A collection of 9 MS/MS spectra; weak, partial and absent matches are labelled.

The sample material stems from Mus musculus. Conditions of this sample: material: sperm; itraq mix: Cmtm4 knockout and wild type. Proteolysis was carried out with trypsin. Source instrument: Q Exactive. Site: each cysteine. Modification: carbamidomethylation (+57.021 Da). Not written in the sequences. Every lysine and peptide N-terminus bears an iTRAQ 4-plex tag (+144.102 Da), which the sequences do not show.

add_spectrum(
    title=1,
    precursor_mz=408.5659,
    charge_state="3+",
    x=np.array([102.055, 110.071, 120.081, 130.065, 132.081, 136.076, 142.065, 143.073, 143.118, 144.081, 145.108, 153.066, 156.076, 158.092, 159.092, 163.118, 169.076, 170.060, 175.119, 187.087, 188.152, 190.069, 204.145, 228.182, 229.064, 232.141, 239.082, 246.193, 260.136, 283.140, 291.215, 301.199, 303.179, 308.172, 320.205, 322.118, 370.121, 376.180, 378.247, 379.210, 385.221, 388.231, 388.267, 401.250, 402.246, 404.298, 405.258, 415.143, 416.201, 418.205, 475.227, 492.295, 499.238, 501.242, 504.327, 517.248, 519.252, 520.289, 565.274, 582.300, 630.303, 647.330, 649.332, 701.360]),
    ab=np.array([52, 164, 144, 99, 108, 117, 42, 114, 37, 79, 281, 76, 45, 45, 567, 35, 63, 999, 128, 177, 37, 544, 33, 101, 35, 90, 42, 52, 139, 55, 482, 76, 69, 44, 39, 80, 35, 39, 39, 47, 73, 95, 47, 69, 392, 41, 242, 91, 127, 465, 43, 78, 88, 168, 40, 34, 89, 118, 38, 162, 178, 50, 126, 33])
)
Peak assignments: 291.215 is y1; 405.258 is y2; 504.327 is y3; 260.136 is b1; 520.289 is b3; 649.332 is b4; 388.231 is y2-NH3; 232.141 is a1; 379.210 is a2; 492.295 is a3; 102.055 is immonium E; 120.081 is immonium F; 145.108 is tag ion
Potential peptides:
1. DFLEAVNK 0.85
Error: -3.5 ppm
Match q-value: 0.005
Species: Mus musculus

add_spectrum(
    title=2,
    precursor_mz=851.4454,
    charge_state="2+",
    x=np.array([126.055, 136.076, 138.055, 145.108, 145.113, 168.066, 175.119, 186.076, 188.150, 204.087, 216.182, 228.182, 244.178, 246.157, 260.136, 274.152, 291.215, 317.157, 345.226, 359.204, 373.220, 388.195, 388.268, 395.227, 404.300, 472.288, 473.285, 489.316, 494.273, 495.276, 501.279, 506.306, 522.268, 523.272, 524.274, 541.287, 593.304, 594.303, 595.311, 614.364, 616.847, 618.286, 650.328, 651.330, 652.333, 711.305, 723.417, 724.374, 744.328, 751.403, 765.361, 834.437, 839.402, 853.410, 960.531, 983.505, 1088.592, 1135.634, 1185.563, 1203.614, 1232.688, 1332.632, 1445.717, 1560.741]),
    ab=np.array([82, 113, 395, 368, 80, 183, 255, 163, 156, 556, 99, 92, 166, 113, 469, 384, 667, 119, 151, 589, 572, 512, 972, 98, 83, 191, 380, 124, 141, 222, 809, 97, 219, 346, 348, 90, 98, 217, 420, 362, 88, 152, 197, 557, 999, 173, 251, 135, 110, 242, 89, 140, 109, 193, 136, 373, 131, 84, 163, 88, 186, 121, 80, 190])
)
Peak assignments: -
Potential peptides: no peptide assigned

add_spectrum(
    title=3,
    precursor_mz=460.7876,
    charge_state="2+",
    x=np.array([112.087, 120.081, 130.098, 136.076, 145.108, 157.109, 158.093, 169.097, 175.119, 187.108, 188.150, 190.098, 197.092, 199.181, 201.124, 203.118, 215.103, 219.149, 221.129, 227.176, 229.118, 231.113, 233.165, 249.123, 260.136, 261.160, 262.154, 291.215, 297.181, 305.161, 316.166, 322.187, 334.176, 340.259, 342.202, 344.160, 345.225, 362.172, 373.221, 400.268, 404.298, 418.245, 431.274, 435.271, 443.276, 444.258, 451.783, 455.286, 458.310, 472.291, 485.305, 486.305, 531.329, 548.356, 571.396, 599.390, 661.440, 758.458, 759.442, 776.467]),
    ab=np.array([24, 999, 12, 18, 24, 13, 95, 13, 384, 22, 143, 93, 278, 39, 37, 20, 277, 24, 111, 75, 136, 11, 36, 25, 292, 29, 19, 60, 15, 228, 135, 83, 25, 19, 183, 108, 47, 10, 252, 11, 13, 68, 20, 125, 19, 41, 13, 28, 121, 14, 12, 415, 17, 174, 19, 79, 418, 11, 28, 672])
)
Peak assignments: -
Potential peptides: no peptide assigned

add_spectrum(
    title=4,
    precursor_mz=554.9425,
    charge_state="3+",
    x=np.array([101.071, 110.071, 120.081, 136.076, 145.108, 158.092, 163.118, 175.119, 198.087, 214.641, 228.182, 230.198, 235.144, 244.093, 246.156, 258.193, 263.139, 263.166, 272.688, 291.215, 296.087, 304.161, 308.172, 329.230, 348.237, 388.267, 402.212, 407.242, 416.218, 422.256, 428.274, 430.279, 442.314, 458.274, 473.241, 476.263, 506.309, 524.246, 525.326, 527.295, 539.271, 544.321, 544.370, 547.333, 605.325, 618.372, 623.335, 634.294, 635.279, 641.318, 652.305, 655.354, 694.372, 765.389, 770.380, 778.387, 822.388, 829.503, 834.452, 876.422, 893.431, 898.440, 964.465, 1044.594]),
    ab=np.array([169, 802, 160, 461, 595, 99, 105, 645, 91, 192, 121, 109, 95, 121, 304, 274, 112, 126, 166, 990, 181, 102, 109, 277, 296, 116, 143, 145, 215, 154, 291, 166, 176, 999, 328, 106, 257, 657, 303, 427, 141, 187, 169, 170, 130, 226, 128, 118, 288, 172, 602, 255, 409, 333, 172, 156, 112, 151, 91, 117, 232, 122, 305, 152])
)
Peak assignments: -
Potential peptides: unidentified

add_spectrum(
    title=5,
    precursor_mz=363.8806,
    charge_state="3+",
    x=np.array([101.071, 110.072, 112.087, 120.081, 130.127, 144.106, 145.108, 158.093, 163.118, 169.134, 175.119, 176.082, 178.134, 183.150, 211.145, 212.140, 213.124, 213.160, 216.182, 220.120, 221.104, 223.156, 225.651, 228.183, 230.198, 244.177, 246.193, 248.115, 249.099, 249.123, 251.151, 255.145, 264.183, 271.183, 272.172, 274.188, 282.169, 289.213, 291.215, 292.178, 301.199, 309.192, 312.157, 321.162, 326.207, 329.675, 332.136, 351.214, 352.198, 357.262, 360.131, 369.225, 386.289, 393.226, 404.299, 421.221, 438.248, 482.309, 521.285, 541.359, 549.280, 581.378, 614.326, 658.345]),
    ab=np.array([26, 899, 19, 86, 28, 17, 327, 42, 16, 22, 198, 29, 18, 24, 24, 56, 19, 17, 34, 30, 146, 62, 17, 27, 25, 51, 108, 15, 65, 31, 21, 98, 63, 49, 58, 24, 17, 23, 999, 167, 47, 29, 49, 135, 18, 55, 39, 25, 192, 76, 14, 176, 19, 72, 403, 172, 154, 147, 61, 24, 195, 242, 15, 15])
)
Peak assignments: -
Potential peptides: not identified

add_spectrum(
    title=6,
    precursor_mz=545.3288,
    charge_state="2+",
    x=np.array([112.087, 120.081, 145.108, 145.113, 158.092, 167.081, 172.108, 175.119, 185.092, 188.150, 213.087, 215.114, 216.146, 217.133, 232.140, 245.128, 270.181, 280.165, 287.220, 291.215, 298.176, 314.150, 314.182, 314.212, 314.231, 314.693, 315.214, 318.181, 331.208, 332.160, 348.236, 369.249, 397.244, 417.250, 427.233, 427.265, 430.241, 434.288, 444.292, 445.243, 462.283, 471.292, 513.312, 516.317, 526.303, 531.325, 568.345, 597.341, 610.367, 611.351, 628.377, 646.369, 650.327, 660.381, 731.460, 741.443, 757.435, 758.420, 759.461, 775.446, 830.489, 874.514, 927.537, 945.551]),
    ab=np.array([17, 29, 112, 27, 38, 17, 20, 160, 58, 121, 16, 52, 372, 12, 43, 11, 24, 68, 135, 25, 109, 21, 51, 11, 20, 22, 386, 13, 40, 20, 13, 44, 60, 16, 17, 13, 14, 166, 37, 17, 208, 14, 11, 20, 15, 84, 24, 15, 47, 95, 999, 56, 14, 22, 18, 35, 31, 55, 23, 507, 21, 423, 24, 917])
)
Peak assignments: -
Potential peptides: unknown

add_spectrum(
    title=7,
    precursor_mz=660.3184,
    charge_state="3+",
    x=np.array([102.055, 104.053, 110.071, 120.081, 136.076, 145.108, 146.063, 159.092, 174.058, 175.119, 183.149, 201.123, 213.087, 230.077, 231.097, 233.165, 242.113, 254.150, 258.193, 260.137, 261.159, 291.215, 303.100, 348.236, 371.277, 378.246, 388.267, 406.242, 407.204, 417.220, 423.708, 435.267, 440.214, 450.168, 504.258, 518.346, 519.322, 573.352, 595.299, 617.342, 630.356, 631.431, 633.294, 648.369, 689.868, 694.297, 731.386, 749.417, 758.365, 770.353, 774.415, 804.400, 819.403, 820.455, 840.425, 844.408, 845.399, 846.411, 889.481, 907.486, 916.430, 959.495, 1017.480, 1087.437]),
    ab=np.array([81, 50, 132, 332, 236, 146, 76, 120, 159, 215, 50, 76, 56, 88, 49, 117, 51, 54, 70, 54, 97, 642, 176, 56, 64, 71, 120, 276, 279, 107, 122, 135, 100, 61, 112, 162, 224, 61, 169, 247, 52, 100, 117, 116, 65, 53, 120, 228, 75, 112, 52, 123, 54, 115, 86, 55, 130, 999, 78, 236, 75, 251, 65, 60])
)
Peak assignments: -
Potential peptides: no peptide assigned

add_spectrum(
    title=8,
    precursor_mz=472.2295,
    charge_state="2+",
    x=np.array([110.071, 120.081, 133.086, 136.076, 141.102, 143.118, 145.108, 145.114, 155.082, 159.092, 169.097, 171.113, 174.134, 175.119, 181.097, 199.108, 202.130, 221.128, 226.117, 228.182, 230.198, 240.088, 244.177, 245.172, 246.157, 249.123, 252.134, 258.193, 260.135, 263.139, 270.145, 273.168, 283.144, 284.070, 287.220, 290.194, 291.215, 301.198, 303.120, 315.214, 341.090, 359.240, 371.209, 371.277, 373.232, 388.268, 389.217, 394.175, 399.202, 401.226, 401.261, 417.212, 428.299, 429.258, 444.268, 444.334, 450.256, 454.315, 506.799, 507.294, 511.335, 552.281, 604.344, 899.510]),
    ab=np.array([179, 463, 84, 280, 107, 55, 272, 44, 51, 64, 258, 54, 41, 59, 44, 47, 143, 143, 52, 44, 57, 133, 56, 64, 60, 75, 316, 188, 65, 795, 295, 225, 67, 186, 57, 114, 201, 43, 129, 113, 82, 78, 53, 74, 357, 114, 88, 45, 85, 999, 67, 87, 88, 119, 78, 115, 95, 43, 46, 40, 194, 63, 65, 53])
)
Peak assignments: -
Potential peptides: unidentified

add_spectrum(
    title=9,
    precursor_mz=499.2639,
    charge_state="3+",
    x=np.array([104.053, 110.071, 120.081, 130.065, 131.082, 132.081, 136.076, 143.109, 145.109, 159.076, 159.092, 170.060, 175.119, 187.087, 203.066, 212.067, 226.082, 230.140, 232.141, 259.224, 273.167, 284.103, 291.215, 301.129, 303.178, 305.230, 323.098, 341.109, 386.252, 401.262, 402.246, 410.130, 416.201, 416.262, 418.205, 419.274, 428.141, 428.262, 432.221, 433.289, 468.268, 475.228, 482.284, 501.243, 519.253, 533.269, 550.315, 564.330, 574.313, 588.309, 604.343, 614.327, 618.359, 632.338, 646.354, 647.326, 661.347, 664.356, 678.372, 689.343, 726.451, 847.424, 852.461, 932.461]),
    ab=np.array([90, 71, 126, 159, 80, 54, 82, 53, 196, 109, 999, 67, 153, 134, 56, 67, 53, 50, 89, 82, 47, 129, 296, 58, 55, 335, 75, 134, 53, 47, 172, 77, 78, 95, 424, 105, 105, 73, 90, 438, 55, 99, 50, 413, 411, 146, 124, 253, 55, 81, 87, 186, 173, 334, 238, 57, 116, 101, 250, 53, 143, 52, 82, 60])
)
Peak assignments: -
Potential peptides: no reliable match